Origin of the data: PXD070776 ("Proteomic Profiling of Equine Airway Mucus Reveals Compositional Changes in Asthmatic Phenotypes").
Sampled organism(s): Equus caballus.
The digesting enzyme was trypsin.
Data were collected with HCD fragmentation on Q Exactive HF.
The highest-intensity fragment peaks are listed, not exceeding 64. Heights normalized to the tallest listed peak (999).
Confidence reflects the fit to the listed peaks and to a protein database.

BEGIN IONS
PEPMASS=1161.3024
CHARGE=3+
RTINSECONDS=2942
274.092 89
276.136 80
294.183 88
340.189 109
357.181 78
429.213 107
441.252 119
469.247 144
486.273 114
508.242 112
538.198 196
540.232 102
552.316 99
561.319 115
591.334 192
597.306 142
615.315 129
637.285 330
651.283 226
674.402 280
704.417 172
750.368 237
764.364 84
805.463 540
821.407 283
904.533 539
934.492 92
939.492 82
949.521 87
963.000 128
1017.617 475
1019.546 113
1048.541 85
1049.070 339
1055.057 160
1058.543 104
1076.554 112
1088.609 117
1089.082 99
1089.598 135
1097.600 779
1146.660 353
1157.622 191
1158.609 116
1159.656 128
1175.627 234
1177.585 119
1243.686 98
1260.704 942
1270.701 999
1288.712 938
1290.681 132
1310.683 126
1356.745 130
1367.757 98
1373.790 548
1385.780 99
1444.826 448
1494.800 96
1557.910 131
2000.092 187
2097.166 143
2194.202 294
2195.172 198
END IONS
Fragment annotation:
276.136 FQ internal
340.189 b3
357.181 LNE internal
469.247 b4-H2O
486.273 PLFQ internal
508.242 PPPSE internal
540.232 PPSEE internal
561.319 PQVHV internal
591.334 y5
597.306 b5-H2O
615.315 b5
637.285 PPPSEE internal
674.402 PQVHVL internal
704.417 y6
805.463 y7
904.533 y8
939.492 b8
963.000 b17 2+
1017.617 y9
1019.546 b18 2+
1049.070 y19 2+
1055.057 b19 2+
1058.543 b9-H2O
1076.554 b9
1089.082 y20-NH3 2+
1097.600 y20 2+
1146.660 y10
1157.622 b10-H2O
1158.609 b10-NH3
1175.627 b10
1243.686 y11-NH3
1260.704 y11
1270.701 b11-H2O
1288.712 b11
1367.757 b12-H2O
1373.790 y12
1444.826 y13
1557.910 y14
2000.092 y18
2194.202 y20
Call: EPLFQPQVHVLPPPSEELALNELVTLTCLVR, confident, 99%
Modifications: none; Formula: C159H257N39O46S; Calculated mass: 3480.8691 Da; Share of listed intensity explained: 78%; Backbone bonds with an ion: 18 of 30; Measured neutral mass: 3480.885 Da